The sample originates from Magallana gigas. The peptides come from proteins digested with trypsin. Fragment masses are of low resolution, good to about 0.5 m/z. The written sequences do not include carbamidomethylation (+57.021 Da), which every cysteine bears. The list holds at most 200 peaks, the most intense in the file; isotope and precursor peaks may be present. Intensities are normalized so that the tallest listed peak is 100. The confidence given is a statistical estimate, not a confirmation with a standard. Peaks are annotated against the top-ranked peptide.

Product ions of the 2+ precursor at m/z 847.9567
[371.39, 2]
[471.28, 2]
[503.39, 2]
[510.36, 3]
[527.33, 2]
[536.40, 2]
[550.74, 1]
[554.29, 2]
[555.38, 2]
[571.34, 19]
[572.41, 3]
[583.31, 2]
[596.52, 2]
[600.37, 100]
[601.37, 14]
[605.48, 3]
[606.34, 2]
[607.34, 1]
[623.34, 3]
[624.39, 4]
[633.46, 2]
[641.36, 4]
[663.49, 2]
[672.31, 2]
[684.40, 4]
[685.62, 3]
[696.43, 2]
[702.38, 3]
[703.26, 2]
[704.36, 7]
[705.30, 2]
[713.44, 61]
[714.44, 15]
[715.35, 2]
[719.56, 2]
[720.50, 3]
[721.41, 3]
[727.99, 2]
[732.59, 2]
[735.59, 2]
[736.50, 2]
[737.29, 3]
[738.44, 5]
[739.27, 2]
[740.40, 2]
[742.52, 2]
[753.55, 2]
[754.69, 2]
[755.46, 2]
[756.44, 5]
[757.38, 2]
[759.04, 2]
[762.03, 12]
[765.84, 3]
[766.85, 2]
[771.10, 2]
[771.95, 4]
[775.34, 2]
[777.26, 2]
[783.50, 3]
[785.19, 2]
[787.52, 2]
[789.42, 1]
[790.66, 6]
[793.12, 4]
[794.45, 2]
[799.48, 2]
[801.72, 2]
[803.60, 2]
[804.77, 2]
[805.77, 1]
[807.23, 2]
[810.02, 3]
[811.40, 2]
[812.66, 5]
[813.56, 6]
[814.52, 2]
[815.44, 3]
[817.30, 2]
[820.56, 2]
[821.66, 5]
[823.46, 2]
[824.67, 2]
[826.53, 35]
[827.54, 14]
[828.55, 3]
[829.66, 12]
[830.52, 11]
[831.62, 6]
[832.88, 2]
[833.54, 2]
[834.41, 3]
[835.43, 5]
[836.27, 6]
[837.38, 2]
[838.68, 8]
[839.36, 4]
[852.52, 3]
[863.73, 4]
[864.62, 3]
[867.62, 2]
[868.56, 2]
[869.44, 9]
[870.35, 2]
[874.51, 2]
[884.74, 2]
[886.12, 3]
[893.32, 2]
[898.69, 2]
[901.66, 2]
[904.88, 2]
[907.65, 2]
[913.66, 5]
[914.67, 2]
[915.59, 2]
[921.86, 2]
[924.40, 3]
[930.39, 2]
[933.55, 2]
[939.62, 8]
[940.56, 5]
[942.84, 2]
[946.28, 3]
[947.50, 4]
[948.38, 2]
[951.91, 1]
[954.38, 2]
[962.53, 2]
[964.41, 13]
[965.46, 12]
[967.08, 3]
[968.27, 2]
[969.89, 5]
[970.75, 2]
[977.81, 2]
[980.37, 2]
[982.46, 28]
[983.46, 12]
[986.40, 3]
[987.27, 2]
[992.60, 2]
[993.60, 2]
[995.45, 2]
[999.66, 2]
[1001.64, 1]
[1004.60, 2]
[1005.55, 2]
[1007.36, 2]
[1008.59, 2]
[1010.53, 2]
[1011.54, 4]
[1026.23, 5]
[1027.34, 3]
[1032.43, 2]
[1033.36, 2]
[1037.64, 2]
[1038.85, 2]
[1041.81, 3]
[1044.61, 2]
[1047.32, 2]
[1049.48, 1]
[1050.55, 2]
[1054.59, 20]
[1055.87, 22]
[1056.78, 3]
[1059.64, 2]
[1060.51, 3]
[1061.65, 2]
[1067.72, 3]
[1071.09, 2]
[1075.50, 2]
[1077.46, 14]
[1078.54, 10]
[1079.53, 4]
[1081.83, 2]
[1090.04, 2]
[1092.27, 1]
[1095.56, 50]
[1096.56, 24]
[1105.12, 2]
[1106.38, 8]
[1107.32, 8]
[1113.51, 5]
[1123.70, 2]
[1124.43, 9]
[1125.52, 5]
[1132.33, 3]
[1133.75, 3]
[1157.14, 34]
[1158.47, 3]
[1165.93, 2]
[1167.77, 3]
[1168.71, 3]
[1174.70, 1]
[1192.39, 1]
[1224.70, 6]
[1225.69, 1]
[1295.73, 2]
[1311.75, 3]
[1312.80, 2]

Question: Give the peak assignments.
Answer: 600.37 (y5) | 713.44 (y6 +L) | 826.53 (y7 +I) | 939.62 (y8 +I) | 1054.59 (y9 +D) | 1167.77 (y10 +L) | 1224.70 (y11 +G) | 1311.75 (y12 +S) | 762.03 (y14++ +PN) | 641.36 (b7) | 869.44 (b9 +DI) | 982.46 (b10 +I) | 1095.56 (b11 +L) | 583.31 (y5-NH3) | 623.34 (b7-H2O) | 964.41 (b10-H2O) | 601.37 (y5 isotope) | 714.44 (y6 isotope) | 827.54 (y7 isotope) | 870.35 (b9 isotope) | 940.56 (y8 isotope) | 983.46 (b10 isotope) | 1096.56 (b11 isotope) | 1225.69 (y11 isotope) | 1312.80 (y12 isotope)

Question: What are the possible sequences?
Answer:
#1 DGPNSGLDIILPNTLR (prob. 0.99)

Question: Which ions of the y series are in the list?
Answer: y5, y6, y7, y8, y9, y10, y11, y12 and y14.